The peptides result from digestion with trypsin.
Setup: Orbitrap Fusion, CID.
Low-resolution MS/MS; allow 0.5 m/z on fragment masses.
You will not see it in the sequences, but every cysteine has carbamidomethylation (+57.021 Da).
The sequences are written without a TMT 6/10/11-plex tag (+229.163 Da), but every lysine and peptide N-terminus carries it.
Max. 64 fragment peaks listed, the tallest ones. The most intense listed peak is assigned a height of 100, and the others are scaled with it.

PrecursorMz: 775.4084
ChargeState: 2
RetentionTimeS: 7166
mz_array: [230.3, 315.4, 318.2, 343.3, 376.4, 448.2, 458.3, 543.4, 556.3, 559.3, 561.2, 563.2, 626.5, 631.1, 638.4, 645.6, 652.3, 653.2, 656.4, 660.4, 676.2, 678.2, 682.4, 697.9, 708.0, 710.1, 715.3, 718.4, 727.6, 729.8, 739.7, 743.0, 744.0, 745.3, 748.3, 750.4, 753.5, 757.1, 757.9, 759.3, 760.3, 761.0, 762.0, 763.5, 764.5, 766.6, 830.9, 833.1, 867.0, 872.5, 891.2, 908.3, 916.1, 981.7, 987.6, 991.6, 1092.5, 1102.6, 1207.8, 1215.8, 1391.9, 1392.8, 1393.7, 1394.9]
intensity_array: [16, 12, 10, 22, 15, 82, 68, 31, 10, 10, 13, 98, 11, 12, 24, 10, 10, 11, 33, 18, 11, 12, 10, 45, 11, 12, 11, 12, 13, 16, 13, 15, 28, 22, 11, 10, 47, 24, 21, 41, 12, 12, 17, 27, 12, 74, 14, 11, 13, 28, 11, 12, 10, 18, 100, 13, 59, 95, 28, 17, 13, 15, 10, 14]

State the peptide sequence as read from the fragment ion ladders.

Precursor record: m/z 775.4084 | charge 2+ | neutral mass 1548.802 Da.

y series (read from the C-terminus; start 19.018, water plus a proton):
y ion 448.2: +429.2 = residues left unassigned
y ion 563.2: +115.0 = D
y ion 678.2: +115.0 = D
y ion 991.6: +313.4 = residues left unassigned
y ion 1092.5: +100.9 = T
y ion 1207.8: +115.3 = D
End of the y ladder to MH+: 342.0 = L/I with the terminal +229.16

The b series goes from the N-terminus, and its starting value is a proton (1.007):
b1 343.3: +342.3 = L/I with the terminal +229.16
b2 458.3: +115.0 = D
b3 559.3: +101.0 = T
b4 660.4: +101.1 = T
b5 759.3: +98.9 = V
b7 987.6: +228.3 = a gap that may be D + L/I, or E + V, or M + P, or N + N (this step gives no order)
b8 1102.6: +115.0 = D
b9 1215.8: +113.2 = L/I
Gap between the last b ion and the whole peptide (MH+, less water): 316.0 = a gap that may be C(+57.02) + R (this step gives no order)

From b 759.3, y 678.2 and the neutral mass: 113.3 = L/I

Result: LDTTVLDDL(316.0 Da), incomplete where a mass is shown. L stands for leucine or isoleucine, which have the same mass.

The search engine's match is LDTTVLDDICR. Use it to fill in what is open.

C(cam)R accounts for the 316.0 gap (calc. 316.132).
Whole peptide: calculated 1548.802 Da, measured 1548.802.

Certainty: 0.99
Labelled peaks:
y3	448.2
y4	563.2
y5	678.2
y8	991.6
y9	1092.5
y10	1207.8
b1	343.3
b2	458.3
b3	559.3
b4	660.4
b5	759.3
b7	987.6
b8	1102.6
b9	1215.8
y2-NH3	318.2
a1	315.4
b6 or y7-H2O	872.5
parent-H2O++	766.6
b5 isotope	760.3